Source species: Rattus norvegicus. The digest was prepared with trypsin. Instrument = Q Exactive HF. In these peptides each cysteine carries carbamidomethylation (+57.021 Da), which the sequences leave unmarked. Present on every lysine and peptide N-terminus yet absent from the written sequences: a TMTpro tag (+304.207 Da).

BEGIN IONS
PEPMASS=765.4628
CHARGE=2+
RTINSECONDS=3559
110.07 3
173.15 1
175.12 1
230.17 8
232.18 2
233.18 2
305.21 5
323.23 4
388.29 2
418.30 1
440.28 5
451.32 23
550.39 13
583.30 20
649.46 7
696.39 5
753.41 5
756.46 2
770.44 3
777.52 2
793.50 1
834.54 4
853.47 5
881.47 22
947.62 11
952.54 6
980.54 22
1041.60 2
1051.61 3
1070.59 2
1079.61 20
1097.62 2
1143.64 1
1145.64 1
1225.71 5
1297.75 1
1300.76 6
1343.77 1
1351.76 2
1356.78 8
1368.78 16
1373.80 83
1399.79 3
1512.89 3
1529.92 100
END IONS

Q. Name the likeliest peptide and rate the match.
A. YDLGQVVK
Reliability: 0.99

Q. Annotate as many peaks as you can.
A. 305.21 intact tag; 440.28 a1+; 451.32 y1+; 550.39 y2+; 583.30 b2+; 649.46 y3+; 696.39 b3+; 753.41 b4+; 756.46 parent-H2O++; 777.52 y4+; 834.54 y5+; 853.47 a5+; 881.47 b5+; 947.62 y6+; 952.54 a6+; 980.54 b6+; 1051.61 a7+; 1079.61 b7+; 1529.92 parent+